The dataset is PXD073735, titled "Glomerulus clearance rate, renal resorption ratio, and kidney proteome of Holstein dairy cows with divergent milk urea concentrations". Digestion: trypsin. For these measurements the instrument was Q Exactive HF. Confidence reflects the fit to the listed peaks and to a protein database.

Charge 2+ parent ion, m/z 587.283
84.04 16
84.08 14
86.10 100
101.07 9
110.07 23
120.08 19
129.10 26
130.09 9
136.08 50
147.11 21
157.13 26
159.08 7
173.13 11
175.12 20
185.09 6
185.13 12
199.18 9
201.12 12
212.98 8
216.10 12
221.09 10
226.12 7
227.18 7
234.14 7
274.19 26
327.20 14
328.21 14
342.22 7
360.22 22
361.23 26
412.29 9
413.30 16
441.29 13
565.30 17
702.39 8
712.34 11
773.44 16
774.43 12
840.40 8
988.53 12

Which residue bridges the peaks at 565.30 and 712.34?
The residue matching the gap of 147.04 is methionine (M) with oxidation, residue mass 147.04.

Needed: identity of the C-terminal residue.
K, lysine.

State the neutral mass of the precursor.
1172.551 Da, the result of (m/z minus 1.00728) times 2.

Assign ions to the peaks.
147.11 -> y1; 234.14 -> y2; 565.30 -> y5; 712.34 -> y6; 840.40 -> y7; 221.09 -> b2; 129.10 -> y1-H2O; 130.09 -> y1-NH3; 84.04 -> imm. Q-NH3; 84.08 -> imm. K-NH3; 86.10 -> imm. L/I; 101.07 -> imm. Q; 120.08 -> imm. F; 136.08 -> imm. Y

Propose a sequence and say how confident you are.
YGIQM[Oxidation]PSFSK
Confidence: near certain, 99%

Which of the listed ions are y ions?
y1, y2, y5, y6 and y7.

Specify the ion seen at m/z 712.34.
m/z 712.34 represents y6, namely the last 6 residues (MPSFSK), charge 1+.

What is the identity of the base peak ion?
The ion imm. L/I accounts for m/z 86.10: the immonium ion of leucine or isoleucine.